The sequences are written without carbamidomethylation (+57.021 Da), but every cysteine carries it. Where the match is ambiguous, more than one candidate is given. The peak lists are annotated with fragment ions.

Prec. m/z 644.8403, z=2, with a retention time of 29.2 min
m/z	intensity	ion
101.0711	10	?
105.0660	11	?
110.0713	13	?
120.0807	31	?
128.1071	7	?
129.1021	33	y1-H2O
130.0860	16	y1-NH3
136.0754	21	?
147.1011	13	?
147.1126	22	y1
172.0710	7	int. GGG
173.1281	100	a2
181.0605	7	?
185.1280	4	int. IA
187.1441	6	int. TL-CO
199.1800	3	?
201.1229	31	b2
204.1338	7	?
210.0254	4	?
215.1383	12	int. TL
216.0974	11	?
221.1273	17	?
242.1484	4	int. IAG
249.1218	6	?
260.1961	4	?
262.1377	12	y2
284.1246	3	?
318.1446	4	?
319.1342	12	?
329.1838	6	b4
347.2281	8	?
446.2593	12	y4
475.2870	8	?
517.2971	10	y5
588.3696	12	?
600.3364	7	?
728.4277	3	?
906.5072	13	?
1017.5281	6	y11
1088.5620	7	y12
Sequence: SIAGGGDTLAAIDK, 99%
Mods: none | Calculated monoisotopic mass: 1287.6670 Da | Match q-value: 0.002 | Neutral mass: 1287.666 Da | Specificity: one end was not made by the enzyme | Residues whose order the peaks leave open: S1-I2, G5-L9, A11-I12

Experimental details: Protease used: trypsin. Precursors were fragmented using HCD; instrument: Q Exactive.